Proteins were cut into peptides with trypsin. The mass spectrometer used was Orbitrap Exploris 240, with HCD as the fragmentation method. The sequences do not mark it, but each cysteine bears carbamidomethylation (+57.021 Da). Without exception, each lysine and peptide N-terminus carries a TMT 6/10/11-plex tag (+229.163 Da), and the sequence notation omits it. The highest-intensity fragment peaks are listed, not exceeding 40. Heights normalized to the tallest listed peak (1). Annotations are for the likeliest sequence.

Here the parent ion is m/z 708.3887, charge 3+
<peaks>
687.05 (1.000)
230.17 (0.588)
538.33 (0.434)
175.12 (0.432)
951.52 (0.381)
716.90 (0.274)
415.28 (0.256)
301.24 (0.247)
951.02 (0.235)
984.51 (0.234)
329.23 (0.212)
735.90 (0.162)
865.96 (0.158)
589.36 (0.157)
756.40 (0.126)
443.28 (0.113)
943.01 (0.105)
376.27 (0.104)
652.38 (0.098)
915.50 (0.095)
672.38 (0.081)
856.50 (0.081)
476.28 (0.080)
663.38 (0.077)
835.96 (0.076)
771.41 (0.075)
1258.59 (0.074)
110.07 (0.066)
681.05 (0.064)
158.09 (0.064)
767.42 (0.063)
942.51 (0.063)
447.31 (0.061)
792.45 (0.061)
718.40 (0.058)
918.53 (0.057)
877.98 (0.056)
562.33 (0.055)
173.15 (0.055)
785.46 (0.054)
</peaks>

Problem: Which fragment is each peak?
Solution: y(1) at 175.12 | y(4) at 476.28 | y(5) at 589.36 | y(6) at 718.40 | y(7)²⁺ at 538.33 | y(9)²⁺ at 652.38 | y(10)²⁺ at 716.90 | y(11)²⁺ at 767.42 | b(1) at 329.23 | b(2) at 443.28 | y(1)-NH3 at 158.09 | b(5)-CH4SO at 756.40 | b(7)-CH4SO at 984.51 | a(1) at 301.24 | a(2) at 415.28 | p-CH4SO³⁺ at 687.05 | whole tag at 230.17

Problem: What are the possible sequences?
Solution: {"VNM[+15.9949]TELDKEISTLR": "99%"}